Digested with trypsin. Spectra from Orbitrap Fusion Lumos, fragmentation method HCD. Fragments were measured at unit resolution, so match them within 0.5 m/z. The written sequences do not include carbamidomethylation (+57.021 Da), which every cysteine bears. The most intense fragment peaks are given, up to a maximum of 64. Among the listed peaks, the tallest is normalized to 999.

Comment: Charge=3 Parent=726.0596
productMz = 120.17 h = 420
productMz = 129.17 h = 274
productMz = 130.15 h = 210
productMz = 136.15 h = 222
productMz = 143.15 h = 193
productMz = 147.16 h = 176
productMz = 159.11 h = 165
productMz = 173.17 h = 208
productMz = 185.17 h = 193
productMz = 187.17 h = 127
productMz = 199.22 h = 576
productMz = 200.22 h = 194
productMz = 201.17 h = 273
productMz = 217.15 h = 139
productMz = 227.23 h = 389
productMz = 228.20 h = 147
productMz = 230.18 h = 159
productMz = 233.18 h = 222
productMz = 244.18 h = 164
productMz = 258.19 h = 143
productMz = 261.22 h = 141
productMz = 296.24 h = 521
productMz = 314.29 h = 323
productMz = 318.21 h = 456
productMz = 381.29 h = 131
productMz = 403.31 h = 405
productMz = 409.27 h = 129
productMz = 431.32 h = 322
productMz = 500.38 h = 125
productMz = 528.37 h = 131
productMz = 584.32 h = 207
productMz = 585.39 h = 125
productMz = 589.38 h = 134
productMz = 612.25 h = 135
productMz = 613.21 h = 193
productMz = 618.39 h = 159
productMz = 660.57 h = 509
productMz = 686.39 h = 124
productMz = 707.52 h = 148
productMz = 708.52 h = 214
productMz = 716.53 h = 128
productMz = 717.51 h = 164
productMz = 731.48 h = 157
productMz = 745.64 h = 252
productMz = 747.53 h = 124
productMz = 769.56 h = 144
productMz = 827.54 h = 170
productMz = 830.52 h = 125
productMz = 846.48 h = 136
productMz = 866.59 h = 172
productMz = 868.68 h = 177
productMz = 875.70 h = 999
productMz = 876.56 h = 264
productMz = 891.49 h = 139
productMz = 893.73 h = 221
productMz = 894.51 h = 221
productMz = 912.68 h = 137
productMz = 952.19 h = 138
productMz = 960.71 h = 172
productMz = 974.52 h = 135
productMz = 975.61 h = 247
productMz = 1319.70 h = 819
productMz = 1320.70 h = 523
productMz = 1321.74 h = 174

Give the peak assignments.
{"y1 +K": 147.16, "y5": 618.39, "y6 +I": 731.48, "y7 +D": 846.48, "y8 +Q": 974.52, "y10^2+ +TF": 612.25, "y11 +P": 1319.70, "y11^2+": 660.57, "y13^2+ +GL": 745.64, "y15^2+ +PY": 875.70, "y15^3+": 584.32, "y17^2+ +SL": 975.61, "b2 +LL": 227.23, "b3 +S": 314.29, "b10^2+": 528.37, "y1-H2O": 129.17, "y15-H2O^2+": 866.59, "b3-H2O": 296.24, "b4-H2O": 409.27, "a2": 199.22, "imm. F": 120.17, "imm. Y": 136.15, "y11 isotope": 1320.70}

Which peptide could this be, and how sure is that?
LLSLPYGLPTFQDIEEGRK
Estimated confidence: 99%

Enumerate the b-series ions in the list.
b2, b3 and b10.